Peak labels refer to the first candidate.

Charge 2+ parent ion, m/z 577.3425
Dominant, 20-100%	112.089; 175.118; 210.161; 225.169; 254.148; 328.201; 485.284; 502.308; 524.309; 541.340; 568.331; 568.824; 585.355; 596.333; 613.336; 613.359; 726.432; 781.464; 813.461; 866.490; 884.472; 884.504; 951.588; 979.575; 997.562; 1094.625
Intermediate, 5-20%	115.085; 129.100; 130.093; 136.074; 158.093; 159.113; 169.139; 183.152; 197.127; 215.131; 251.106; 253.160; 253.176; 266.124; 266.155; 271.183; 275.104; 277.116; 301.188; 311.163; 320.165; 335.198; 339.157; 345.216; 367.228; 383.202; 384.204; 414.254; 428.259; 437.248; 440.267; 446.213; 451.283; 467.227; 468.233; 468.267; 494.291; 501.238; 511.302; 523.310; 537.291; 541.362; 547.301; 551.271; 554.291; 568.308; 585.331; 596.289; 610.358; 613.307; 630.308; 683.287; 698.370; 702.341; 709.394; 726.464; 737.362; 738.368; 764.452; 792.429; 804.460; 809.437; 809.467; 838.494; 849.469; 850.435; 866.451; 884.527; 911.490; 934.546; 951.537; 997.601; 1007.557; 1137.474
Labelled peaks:
175.12 y1+ +R
541.34 y5+
726.43 y7+ +GQ
813.46 y8+ +S
884.50 y9+ +A
997.56 y10+ +L
428.26 b4+
485.28 b5+ +G
613.34 b6+ +Q
809.47 b8+ +PV
866.49 b9+ +G
979.58 b10+ +L
158.09 y1-NH3+
328.20 y3-NH3+
524.31 y5-NH3+
709.39 y7-NH3+
792.43 b8-NH3+
849.47 b9-NH3+
838.49 a9+
568.33 parent-H2O++
568.82 parent-NH3++
254.15 PVG internal
Candidate sequences:
1. RLASGQPVGLR - 0.99
Modifications: none | Calculated mass: 1152.6727 Da | Mass error: -2.0 ppm | Cleavages seen: 9 of 10 | From protein: Glutamine--tRNA ligase (Qars1, Q8BML9) | Residues: 629-639

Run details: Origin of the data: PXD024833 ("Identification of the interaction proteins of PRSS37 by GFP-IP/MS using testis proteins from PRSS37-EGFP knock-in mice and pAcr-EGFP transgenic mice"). The sample originates from Mus musculus. Conditions of this sample: material: testis; genotype: PRSS37-EGFP knock-in heterozygous; extract: anti-GFP immunoprecipitation. Enzymatic digestion was performed using trypsin. Note that the instrument was TripleTOF 5600.